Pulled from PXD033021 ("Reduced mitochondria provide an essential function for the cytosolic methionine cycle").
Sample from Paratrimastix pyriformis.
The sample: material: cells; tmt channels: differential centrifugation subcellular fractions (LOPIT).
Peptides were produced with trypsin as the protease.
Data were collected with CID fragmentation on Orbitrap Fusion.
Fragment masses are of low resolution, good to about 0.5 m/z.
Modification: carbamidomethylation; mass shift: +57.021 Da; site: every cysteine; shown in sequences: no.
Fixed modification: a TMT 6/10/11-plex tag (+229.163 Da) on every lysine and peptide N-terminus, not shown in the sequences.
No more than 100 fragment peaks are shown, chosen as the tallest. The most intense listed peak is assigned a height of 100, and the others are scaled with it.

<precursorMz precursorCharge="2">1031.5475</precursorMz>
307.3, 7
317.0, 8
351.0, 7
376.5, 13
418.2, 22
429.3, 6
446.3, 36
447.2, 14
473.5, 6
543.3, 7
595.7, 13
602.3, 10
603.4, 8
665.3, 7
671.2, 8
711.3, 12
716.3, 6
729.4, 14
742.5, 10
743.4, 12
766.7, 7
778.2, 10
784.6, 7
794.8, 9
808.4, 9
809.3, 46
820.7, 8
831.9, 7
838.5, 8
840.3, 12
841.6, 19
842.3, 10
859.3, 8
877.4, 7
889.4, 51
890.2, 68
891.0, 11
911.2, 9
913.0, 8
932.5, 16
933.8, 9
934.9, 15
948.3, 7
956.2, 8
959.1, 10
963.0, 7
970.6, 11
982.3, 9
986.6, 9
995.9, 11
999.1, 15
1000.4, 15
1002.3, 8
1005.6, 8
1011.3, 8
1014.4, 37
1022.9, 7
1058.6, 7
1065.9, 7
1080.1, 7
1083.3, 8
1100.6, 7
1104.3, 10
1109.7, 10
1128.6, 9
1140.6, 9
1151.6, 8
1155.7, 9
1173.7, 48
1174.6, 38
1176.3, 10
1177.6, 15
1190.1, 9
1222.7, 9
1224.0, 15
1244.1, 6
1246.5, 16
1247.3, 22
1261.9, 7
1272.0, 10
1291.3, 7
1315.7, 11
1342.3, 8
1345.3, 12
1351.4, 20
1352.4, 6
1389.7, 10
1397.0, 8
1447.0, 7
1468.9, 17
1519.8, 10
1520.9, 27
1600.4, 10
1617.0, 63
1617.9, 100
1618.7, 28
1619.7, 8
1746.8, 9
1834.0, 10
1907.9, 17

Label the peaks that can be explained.
742.5 = y6+ | 889.4 = y7+ | 1151.6 = y9+ | 1222.7 = y10+ | 1519.8 = y13+ | 1617.0 = y14+ | 809.3 = y14++ | 317.0 = b1+ | 446.3 = b2+ | 543.3 = b3+ | 711.3 = b5+ | 840.3 = b6+ | 911.2 = b7+ | 1058.6 = b8+ | 1173.7 = b9+ | 986.6 = y8-H2O+ | 429.3 = b2-NH3+ | 418.2 = a2+ | 447.2 = b2+ 13C | 1174.6 = b9+ 13C

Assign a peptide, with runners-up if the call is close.
1. SEPPAEAFDFFPLLPR	99%